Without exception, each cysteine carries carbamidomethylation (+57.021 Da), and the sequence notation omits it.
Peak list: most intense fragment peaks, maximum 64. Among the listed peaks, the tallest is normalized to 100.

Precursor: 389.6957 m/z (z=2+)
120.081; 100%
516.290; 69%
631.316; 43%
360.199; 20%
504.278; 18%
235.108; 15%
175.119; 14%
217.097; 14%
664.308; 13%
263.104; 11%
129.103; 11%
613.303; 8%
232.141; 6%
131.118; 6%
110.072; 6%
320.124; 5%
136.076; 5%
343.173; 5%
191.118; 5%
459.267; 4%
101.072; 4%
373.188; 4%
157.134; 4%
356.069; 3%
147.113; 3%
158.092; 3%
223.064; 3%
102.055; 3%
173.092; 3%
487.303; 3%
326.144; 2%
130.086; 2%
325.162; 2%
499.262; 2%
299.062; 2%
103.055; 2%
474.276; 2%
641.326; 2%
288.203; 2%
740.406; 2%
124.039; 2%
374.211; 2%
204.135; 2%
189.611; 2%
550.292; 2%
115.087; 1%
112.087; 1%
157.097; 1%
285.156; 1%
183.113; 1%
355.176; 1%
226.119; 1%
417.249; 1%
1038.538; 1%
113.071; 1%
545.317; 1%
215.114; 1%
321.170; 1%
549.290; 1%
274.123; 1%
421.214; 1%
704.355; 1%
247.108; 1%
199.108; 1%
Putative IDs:
- FDGVQGR	99%
Mods: none | Chemical formula: C33H51N11O11 | Precursor mass error: -0.1 ppm | Explained intensity: 71% | Cleavages seen: 6 of 6 | Species: Trypanosoma brucei | Precursor neutral mass: 777.377 Da | Stretches of unproven order: none
Peak assignments:
120.081; 100% [Imm-F]
516.290; 69% [y5]
631.316; 43% [y6]
360.199; 20% [y3]
504.278; 18% [unknown]
235.108; 15% [a2]
175.119; 14% [y1]
217.097; 14% [unknown]
664.308; 13% [unknown]
263.104; 11% [b2]
129.103; 11% [internal GV-CO]
613.303; 8% [y6-H2O]
232.141; 6% [y2]
131.118; 6% [unknown]
110.072; 6% [unknown]
320.124; 5% [b3]
136.076; 5% [unknown]
343.173; 5% [y3-NH3]
191.118; 5% [unknown]
459.267; 4% [y4]
101.072; 4% [Imm-Q]
373.188; 4% [unknown]
157.134; 4% [unknown]
356.069; 3% [unknown]
147.113; 3% [unknown]
158.092; 3% [y1-NH3]
223.064; 3% [unknown]
102.055; 3% [unknown]
173.092; 3% [unknown]
487.303; 3% [unknown]
326.144; 2% [unknown]
130.086; 2% [unknown]
325.162; 2% [unknown]
499.262; 2% [y5-NH3]
299.062; 2% [unknown]
103.055; 2% [unknown]
474.276; 2% [unknown]
641.326; 2% [unknown]
288.203; 2% [unknown]
740.406; 2% [unknown]
124.039; 2% [unknown]
374.211; 2% [unknown]
204.135; 2% [unknown]
189.611; 2% [unknown]
550.292; 2% [unknown]
115.087; 1% [unknown]
112.087; 1% [Imm-R-NH3]
157.097; 1% [internal GV]
285.156; 1% [internal GVQ]
183.113; 1% [unknown]
355.176; 1% [unknown]
226.119; 1% [unknown]
417.249; 1% [unknown]
1038.538; 1% [unknown]
113.071; 1% [unknown]
545.317; 1% [unknown]
215.114; 1% [y2-NH3]
321.170; 1% [unknown]
549.290; 1% [unknown]
274.123; 1% [unknown]
421.214; 1% [unknown]
704.355; 1% [unknown]
247.108; 1% [unknown]
199.108; 1% [unknown]

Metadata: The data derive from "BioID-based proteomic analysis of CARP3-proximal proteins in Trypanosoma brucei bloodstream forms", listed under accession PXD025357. The material is from Trypanosoma brucei. Proteins were digested with trypsin. MS/MS acquired on Q Exactive. Charge deconvolution was applied to those fragments whose charge was readable.